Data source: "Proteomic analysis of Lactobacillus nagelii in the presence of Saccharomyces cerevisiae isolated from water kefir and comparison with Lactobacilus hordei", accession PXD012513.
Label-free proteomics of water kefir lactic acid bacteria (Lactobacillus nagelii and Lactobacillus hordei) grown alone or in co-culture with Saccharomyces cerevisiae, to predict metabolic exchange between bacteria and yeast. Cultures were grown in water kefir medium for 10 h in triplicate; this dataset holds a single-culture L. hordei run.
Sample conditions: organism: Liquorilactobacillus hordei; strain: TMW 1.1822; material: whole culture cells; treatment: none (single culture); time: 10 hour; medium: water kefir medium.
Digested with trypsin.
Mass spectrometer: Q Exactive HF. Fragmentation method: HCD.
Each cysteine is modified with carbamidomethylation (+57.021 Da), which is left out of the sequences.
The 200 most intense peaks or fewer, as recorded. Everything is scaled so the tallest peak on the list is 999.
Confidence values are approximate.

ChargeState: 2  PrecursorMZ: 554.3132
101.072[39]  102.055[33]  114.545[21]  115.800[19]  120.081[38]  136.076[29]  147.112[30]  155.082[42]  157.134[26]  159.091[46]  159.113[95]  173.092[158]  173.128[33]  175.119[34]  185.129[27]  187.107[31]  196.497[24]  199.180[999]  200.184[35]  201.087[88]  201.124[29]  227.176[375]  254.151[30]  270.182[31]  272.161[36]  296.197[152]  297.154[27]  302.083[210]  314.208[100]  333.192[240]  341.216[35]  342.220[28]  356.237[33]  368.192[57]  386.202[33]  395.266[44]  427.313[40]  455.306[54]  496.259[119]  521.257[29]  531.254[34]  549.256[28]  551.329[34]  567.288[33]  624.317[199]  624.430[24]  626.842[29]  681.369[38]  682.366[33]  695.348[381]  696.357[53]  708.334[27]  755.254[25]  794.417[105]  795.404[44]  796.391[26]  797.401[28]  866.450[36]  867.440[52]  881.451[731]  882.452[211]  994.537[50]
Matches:
1. LLSVAGAYWK	high
Mods: none | Chemical formula: C54H82N12O13 | Theoretical neutral mass: 1106.6124 Da | Mass error: -0.5 ppm | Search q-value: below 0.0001 | Measured neutral mass: 1106.612 Da | Order not shown by the fragments: none
Explained peaks: immonium Y = 136.076 | y1 = 147.112 | immonium W = 159.091 | internal SV-CO = 159.113 | internal LS-CO = 173.128 | internal SV = 187.107 | a2 = 199.180 | a2 isotope = 200.184 | internal LS = 201.124 | b2 = 227.176 | b3-H2O = 296.197 | b3 = 314.208 | y2 = 333.192 | b4-H2O = 395.266 | y3 = 496.259 | y4 = 567.288 | y5 = 624.317 | y6 = 695.348 | y6 isotope = 696.357 | y7 = 794.417 | y8 = 881.451 | y8 isotope = 882.452 | y9 = 994.537